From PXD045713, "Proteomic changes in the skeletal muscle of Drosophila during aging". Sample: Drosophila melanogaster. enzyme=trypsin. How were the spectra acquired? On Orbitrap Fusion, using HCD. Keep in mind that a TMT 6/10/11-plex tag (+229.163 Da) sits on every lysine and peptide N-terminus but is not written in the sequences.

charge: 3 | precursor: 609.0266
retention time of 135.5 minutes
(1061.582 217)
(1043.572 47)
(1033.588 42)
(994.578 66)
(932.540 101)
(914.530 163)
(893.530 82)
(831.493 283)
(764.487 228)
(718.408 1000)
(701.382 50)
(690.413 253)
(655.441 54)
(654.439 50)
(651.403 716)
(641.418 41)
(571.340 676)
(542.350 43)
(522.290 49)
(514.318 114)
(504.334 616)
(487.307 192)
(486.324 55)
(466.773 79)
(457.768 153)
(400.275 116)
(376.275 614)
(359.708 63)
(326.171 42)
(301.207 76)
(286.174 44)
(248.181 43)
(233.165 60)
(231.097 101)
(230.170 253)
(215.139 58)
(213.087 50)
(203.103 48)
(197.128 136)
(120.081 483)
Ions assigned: y1 at 376.275, y2 at 504.334, y3 at 651.403, y4 at 764.487, y5 at 893.530, y6 at 994.578, b1 at 301.207, b2 at 400.275, b3 at 514.318, b4 at 571.340, b5 at 718.408, b6 at 831.493, b7 at 932.540, b8 at 1061.582, y2-NH3 at 487.307, b5-NH3 at 701.382, b7-H2O at 914.530, b8-H2O at 1043.572, a3 at 486.324, a5 at 690.413, a8 at 1033.588, internal LT-H2O at 197.128, internal TE-CO at 203.103, internal TE-H2O at 213.087, internal LT at 215.139, internal TE at 231.097, imm F at 120.081, tag ion at 230.170
Suggested sequence: AVNGFLTELFQK
Reliability: 99%
Formula: C80[13C]8H139N17[15N]2O22
Calculated mass: 1824.0551 Da
Precursor mass error: +1.6 ppm
Explained intensity: 90%
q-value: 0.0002
Source protein: GATOR complex protein Iml1 (Iml1, Q9W0E3)
Protein positions: 196-207
Residues the ladder does not order: none